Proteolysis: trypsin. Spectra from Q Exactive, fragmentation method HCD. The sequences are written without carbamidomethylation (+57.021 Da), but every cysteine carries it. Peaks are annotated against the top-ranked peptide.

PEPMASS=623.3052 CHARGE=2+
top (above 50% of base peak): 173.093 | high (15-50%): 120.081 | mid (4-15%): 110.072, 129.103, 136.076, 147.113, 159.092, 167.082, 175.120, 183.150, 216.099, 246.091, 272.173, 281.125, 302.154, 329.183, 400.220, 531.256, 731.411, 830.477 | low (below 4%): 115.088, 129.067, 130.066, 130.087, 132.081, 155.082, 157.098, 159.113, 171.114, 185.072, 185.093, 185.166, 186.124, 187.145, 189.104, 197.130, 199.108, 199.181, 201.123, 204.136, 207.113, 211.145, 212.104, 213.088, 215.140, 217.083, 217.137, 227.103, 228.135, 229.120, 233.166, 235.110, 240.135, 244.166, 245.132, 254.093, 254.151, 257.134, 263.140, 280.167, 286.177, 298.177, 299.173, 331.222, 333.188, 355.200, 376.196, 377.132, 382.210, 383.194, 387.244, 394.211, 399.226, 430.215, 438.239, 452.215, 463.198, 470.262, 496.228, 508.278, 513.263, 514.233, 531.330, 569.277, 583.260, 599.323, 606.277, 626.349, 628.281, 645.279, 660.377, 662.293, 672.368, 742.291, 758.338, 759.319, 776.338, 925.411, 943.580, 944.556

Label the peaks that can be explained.
155.082: y(2)-H2O+, 173.093: y(2)+, 216.099: b(2)+, 280.167: internal PSL-H2O, 286.177: y(3)+, 298.177: internal PSL, 299.173: internal NLA, 329.183: b(3)+, 355.200: y(4)-H2O+, 377.132: internal MMN, 382.210: b(4)-H2O+, 383.194: b(4)-NH3+, 400.220: b(4)+, 430.215: internal NLAM, 470.262: y(5)+, 514.233: b(5)-NH3+, 531.256: b(5)+, 645.279: b(6)-NH3+, 758.338: b(7)-H2O+, 759.319: b(7)-NH3+, 776.338: b(7)+

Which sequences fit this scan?
TNLAMMNPSLPG 99%

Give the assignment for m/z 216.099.
The ion b(2)+ gives the peak at m/z 216.099; it corresponds to the first 2 residues (TN), charge 1+.

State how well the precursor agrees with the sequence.
Theoretical m/z 623.3019; mass error +5.2 ppm.